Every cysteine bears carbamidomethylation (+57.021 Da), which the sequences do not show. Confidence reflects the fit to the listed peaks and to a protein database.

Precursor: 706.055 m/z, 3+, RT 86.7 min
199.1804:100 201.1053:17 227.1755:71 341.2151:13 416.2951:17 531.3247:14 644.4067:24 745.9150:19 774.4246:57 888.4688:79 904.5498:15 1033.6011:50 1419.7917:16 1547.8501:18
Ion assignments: y3 +KLR = 416.2951, y4 +D = 531.3247, y5 +L = 644.4067, y7 +FL = 904.5498, y8 +E = 1033.6011, y12 = 1419.7917, y13 2+ +A = 745.9150, y14 +G = 1547.8501, y14 2+ = 774.4246, y16 2+ +PM = 888.4688, b2 +IL = 227.1755, b3 +N = 341.2151, a2 = 199.1804
Match: ILNPMGASDAIEFLLDKLR
ID confidence: high
Other candidates: nothing close
Modifications: none
Monoisotopic mass: 2115.1398 Da
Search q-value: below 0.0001
Organism: Caulobacter vibrioides
Neutral mass: 2115.143 Da

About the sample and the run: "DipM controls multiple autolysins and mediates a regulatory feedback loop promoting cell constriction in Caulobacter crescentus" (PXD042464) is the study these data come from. The sample was obtained from Caulobacter vibrioides. Conditions of this sample: strain: NA1000 derivative; material: cells; extract: anti-FLAG co-immunoprecipitation after formaldehyde crosslinking. Protease for the digest: trypsin. The spectra come from Q Exactive Plus, and fragmentation was by HCD.